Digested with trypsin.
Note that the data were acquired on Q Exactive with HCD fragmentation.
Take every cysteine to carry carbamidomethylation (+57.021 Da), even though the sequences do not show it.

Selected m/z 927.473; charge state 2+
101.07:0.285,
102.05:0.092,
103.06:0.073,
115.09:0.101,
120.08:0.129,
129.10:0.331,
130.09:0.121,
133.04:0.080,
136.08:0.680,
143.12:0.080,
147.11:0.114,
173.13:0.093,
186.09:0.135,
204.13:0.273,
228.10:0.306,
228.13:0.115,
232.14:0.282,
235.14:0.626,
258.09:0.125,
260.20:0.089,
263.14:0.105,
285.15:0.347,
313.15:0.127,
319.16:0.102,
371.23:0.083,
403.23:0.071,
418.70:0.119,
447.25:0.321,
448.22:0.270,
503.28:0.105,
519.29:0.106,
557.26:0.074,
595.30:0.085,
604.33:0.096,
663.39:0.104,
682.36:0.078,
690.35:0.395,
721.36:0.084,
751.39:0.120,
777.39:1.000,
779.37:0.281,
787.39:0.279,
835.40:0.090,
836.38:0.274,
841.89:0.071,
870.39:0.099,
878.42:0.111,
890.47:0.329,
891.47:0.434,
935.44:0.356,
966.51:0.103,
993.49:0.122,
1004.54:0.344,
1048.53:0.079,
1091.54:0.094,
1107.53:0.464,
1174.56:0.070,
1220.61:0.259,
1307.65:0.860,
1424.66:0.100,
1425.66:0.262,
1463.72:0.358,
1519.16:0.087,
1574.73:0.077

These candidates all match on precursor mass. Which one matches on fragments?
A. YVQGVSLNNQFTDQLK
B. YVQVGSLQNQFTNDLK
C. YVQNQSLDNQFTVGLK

A, that is, YVQGVSLNNQFTDQLK.

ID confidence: very strong
Peak annotations: 101.07 (immonium Q), 120.08 (immonium F), 129.10 (y1-H2O), 130.09 (y1-NH3), 136.08 (immonium Y), 147.11 (y1), 235.14 (a2), 260.20 (y2), 263.14 (b2), 285.15 (int(VQG)), 371.23 (y3-NH3), 448.22 (b4), 503.28 (y4), 604.33 (y5), 751.39 (y6), 787.39 (y14-H2O²⁺), 993.49 (y8), 1107.53 (y9), 1220.61 (y10), 1307.65 (y11), 1463.72 (y13)